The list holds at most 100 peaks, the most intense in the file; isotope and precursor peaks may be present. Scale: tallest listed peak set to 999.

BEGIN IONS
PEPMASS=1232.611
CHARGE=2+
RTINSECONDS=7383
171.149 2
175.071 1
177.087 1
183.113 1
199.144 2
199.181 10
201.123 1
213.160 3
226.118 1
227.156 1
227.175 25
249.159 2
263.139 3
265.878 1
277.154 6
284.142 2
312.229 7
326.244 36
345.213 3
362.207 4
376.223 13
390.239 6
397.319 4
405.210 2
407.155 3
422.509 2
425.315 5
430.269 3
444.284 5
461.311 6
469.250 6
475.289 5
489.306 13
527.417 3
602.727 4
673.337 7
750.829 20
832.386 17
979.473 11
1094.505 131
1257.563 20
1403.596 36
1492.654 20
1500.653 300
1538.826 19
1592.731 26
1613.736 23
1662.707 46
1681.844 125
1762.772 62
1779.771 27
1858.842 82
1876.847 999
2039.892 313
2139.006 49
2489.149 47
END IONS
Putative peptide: LLVVYPWTQRYFDSFGDLSSA (fairly high, 90%)
Monoisotopic mass: 2463.2111 Da | Backbone bonds with an ion: 8 of 20
Explained peaks: 171.149 is VV-CO internal, 175.071 is SS internal, 177.087 is y2, 183.113 is LS-H2O internal, 199.144 is VV internal, 199.181 is a2, 201.123 is LS internal, 213.160 is LV internal, 227.175 is b2, 263.139 is VY internal, 312.229 is LVV internal, 326.244 is b3, 362.207 is VVY internal, 407.155 is DSFG internal, 425.315 is b4, 475.289 is LVVY internal, 1492.654 is y13, 1681.844 is b13, 1762.772 is y15-NH3, 1779.771 is y15, 1858.842 is y16-H2O, 1876.847 is y16, 2039.892 is y17, 2139.006 is y18

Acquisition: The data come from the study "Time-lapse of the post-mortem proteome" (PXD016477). Derived from Mus musculus. This study follows the proteome of the mouse mandible (dentary) through post-mortem time to see which cellular pathways persist or change after death. Dentaries from adult male mice kept at 21 °C after death were collected at 1, 3, 6, 24, 96, 168 and 720 h post-mortem, with three or four dentaries per time point, and compared by label-free spectral counting. The peptides come from proteins digested with trypsin. The spectra were recorded on Q Exactive.